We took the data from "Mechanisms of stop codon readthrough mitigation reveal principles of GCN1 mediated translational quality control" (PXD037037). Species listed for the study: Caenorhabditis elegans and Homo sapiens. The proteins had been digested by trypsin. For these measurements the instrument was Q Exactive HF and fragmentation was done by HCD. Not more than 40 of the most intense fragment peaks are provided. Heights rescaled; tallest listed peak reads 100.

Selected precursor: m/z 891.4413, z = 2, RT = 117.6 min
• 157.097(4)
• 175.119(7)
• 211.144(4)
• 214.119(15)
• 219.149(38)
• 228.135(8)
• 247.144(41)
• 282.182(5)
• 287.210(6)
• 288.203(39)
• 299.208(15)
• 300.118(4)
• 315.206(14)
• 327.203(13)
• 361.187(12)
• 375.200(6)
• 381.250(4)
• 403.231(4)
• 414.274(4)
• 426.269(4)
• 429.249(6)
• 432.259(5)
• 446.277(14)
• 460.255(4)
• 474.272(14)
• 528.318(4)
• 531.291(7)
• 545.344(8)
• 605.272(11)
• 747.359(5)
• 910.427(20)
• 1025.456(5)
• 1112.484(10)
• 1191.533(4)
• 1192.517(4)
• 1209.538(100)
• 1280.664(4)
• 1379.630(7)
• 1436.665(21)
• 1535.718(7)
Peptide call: VFVGGLPSDYSEQDLR 99%
PTMs: none
Molecular formula: C79H120N20O27
Theoretical neutral mass: 1780.8632 Da
Bond coverage: 12 of 15
Protein: RRM domain-containing protein (sqd-1, Q4W5P0)
Species: Caenorhabditis elegans
Stretches of unproven order: V1-F2, S11-E12, Q13-D14
Peak annotations:
157.097: int. VG
175.119: y1
211.144: int. LP
214.119: int. VGG
219.149: a2
228.135: int. GGL
247.144: b2
288.203: y2
300.118: int. PSD
327.203: int. VGGL
361.187: int. FVGG
403.231: b4
432.259: a5
460.255: b5
531.291: y4
605.272: y10++
747.359: y6
910.427: y7
1025.456: y8
1112.484: y9
1191.533: y10-H2O
1192.517: y10-NH3
1209.538: y10
1436.665: y13